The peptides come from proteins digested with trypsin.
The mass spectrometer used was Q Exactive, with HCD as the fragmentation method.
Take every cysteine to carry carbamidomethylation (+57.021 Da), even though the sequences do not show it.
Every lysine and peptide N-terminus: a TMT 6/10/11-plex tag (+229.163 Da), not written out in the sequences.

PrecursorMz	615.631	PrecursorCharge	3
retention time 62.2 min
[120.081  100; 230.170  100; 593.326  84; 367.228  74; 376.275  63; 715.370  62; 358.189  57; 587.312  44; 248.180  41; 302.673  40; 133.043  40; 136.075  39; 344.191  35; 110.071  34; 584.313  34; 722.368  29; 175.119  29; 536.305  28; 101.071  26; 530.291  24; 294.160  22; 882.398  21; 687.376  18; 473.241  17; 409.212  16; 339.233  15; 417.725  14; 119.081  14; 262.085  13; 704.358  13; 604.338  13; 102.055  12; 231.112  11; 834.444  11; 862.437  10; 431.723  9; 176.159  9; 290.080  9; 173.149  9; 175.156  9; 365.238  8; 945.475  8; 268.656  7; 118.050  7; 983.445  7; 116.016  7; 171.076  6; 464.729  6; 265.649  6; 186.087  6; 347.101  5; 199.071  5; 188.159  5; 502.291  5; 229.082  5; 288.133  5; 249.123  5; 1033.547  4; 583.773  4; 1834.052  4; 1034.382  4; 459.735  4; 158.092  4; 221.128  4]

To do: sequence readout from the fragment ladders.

The precursor sits at m/z 615.631 with charge 3+, so the neutral mass is 1843.871 Da.

y series, C-terminal residue first, counted from water plus a proton (19.018):
y1 376.275: +357.257 = K(+229.16)
y2 536.305: +160.030 = C(+57.02)
y3 593.326: +57.021 = G
y4 722.368: +129.042 = E
y5 882.398: +160.030 = C(+57.02)
y6 983.445: +101.047 = T
Subtract the last y ion from the whole peptide (MH+): 861.43 = a gap, not read here

b series, reading in from the N-terminus, initial value a proton (1.007):
b1 367.228: +366.221 = H with the terminal +229.16
b2 530.291: +163.063 = Y
b3 587.312: +57.021 = G
b4 715.370: +128.058 = Q
b5 862.437: +147.067 = F

With a calculated mass of 1843.875 Da, HYGQFTCEGCK is the matched peptide.

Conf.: very strong, 99%
Assignments: 101.071 -> Q immonium; 102.055 -> E immonium; 110.071 -> H immonium; 120.081 -> F immonium; 133.043 -> C(cam) immonium; 136.075 -> Y immonium; 158.092 -> int(GQ-28); 186.087 -> int(GQ); 221.128 -> int(FT-28); 230.170 -> tag ion; 231.112 -> int(FT-18); 249.123 -> int(FT); 262.085 -> int(TC); 265.649 -> b_2^2+; 268.656 -> y_2^2+; 290.080 -> int(CE); 294.160 -> b_3^2+; 339.233 -> a_1; 347.101 -> int(CEG); 358.189 -> b_4^2+; 367.228 -> b_1; 376.275 -> y_1; 431.723 -> b_5^2+; 473.241 -> b_6-18^2+; 502.291 -> a_2; 530.291 -> b_2; 536.305 -> y_2; 587.312 -> b_3; 593.326 -> y_3; 687.376 -> a_4; 704.358 -> y_4-18; 715.370 -> b_4; 722.368 -> y_4; 834.444 -> a_5; 862.437 -> b_5; 882.398 -> y_5; 945.475 -> b_6-18; 983.445 -> y_6